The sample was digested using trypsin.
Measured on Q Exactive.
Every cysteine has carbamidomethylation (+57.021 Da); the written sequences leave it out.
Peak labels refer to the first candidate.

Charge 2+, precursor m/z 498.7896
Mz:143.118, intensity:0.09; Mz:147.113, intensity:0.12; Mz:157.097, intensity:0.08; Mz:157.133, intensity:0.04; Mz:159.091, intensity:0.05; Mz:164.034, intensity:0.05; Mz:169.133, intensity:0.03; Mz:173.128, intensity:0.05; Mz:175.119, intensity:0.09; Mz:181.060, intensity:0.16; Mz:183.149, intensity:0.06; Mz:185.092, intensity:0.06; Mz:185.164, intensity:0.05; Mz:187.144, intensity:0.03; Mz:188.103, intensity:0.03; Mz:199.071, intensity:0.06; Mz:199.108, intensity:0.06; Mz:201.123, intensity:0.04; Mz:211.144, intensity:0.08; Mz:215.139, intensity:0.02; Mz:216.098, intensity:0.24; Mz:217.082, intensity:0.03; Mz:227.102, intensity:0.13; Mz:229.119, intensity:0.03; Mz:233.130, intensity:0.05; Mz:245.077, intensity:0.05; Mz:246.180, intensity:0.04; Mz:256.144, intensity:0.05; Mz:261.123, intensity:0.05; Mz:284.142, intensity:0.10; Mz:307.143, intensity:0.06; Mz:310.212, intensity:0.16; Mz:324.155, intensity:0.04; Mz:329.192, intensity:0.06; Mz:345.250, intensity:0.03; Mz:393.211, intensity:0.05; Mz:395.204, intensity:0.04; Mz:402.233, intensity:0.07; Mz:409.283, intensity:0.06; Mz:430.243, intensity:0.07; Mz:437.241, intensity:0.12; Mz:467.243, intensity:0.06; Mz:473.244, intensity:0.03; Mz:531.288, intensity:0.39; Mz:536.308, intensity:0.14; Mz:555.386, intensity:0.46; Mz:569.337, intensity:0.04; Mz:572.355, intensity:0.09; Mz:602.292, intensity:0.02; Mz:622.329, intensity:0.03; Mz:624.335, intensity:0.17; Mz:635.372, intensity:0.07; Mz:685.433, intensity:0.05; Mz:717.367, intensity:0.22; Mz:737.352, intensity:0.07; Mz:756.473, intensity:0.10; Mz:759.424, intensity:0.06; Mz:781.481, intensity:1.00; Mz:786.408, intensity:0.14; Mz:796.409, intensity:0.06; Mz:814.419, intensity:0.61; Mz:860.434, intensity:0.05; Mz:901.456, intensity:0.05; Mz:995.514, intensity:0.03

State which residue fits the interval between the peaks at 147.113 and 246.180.
Subtraction gives 99.067, which matches the residue mass of valine (V) (99.068).

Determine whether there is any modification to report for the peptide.
No, nothing to report.

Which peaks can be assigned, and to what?
ion	m/z
y(1)	147.11
y(2)	246.18
y(3)	345.25
y(5)	555.39
y(7)	781.48
b(2)	216.10
b(2)-NH3	199.07
a(2)	188.10
int PLV	310.21
int PEP	324.16
int PLVV	409.28
int PEPL	437.24
int PEPLV	536.31
int PEPLVV	635.37

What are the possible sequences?
SQPEPLVVK, probability 99%

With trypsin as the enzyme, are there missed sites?
Count: 0.

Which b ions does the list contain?
b2.

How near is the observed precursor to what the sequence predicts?
m/z (calc) = 498.7898; error = -0.5 ppm.